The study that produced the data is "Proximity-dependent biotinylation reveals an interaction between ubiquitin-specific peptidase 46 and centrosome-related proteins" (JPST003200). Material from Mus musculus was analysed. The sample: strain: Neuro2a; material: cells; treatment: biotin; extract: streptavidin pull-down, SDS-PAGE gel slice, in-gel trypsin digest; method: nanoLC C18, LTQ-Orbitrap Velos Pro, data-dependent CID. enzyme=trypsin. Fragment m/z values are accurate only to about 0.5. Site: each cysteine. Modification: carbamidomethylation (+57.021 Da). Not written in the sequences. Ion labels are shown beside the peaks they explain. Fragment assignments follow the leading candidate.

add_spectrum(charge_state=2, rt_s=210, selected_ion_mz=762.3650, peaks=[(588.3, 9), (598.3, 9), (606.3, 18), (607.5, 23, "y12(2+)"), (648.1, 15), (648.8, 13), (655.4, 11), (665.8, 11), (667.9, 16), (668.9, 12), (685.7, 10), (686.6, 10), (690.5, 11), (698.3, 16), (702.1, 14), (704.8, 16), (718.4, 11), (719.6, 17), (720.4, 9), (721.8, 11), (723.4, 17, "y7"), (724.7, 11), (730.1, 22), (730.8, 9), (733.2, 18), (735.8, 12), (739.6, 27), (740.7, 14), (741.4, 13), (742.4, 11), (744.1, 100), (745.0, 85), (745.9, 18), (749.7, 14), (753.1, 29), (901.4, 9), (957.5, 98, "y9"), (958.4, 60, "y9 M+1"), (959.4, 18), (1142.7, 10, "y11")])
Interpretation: FYAGKPHSTGSSER
Conf.: fairly high
Mods: none
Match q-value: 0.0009
From protein: PH domain leucine-rich repeat-containing protein phosphatase 1 (Phlpp1, Q8CHE4)
Species: Mus musculus
Precursor neutral mass: 1522.715 Da